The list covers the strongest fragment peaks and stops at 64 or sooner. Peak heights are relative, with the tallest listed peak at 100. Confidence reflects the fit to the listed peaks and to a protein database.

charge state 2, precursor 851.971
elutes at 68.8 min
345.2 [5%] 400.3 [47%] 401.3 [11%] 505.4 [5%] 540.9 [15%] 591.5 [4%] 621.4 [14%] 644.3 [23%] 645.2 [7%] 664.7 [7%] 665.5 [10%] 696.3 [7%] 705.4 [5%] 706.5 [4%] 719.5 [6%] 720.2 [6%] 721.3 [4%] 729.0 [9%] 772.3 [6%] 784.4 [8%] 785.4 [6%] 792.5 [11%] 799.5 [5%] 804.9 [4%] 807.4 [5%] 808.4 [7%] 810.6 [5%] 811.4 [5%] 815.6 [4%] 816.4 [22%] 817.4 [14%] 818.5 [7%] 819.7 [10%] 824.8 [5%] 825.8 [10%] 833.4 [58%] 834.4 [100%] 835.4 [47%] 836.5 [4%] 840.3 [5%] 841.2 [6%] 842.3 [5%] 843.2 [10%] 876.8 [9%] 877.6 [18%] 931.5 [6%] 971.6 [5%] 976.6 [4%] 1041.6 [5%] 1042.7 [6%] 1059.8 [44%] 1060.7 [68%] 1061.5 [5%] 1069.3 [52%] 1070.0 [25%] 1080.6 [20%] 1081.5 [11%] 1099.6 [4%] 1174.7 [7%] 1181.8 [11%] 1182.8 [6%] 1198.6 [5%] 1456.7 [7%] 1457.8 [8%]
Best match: [TMT6plex]-DALDQAQQVEK[TMT6plex] [fairly high, 90%]
Explained intensity: 16% | Cleavages seen: 7 of 10 | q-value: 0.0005 | Source protein: CAP-Gly domain-containing linker protein 2 (CLIP2, Q9UDT6) | Taxon: Homo sapiens
Peak identities:
345.2 [5%][b1] 400.3 [47%][?] 401.3 [11%][?] 505.4 [5%][y2] 540.9 [15%][?] 591.5 [4%][?] 621.4 [14%][?] 644.3 [23%][b4] 645.2 [7%][b4 isotope] 664.7 [7%][?] 665.5 [10%][?] 696.3 [7%][?] 705.4 [5%][?] 706.5 [4%][?] 719.5 [6%][?] 720.2 [6%][?] 721.3 [4%][?] 729.0 [9%][?] 772.3 [6%][b5] 784.4 [8%][?] 785.4 [6%][?] 792.5 [11%][?] 799.5 [5%][?] 804.9 [4%][?] 807.4 [5%][?] 808.4 [7%][?] 810.6 [5%][?] 811.4 [5%][?] 815.6 [4%][?] 816.4 [22%][?] 817.4 [14%][?] 818.5 [7%][?] 819.7 [10%][?] 824.8 [5%][?] 825.8 [10%][?] 833.4 [58%][?] 834.4 [100%][?] 835.4 [47%][?] 836.5 [4%][?] 840.3 [5%][?] 841.2 [6%][?] 842.3 [5%][?] 843.2 [10%][prec-H2O²⁺] 876.8 [9%][?] 877.6 [18%][?] 931.5 [6%][y6] 971.6 [5%][b7] 976.6 [4%][?] 1041.6 [5%][y7-H2O] 1042.7 [6%][y7-NH3] 1059.8 [44%][y7] 1060.7 [68%][?] 1061.5 [5%][?] 1069.3 [52%][?] 1070.0 [25%][?] 1080.6 [20%][?] 1081.5 [11%][?] 1099.6 [4%][b8] 1174.7 [7%][y8] 1181.8 [11%][?] 1182.8 [6%][?] 1198.6 [5%][b9] 1456.7 [7%][?] 1457.8 [8%][?]

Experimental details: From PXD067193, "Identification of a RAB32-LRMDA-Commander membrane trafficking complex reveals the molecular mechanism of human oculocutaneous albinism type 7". The specimen is from Homo sapiens. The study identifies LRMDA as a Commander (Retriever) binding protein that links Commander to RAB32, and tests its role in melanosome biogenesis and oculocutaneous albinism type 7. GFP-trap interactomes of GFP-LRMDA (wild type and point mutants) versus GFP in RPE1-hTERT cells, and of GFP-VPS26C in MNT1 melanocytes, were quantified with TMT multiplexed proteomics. Sample details: material: GFP-trap pulldown from cultured cells; treatment: GFP-trap pull-down; method: TMT 10plex, high-pH fractionated, SPS-MS3, Proteome Discoverer result file. Protease used: trypsin. Fragmentation type: CID. Low-resolution MS/MS; allow 0.5 m/z on fragment masses.